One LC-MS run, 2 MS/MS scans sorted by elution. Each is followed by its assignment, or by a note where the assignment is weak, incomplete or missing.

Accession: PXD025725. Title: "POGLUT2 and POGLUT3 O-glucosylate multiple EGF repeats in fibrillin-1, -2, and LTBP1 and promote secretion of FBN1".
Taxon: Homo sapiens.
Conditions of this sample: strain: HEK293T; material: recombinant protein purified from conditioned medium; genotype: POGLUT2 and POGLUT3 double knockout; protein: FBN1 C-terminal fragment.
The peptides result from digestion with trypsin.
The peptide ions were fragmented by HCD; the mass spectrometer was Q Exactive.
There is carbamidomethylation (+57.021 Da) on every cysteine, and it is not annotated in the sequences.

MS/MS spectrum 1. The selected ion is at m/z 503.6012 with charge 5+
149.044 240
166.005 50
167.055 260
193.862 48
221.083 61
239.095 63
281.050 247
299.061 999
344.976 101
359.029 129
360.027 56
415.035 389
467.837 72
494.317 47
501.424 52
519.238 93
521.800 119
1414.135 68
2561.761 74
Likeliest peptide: no peptide assigned

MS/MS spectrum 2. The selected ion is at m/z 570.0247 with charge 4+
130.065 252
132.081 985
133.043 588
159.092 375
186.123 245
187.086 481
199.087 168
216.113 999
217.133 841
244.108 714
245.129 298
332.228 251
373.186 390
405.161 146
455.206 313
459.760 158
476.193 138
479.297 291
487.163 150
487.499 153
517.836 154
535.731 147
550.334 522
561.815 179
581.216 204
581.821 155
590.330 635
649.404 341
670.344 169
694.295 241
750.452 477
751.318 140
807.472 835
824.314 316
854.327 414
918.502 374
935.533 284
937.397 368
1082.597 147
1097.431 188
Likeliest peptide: none found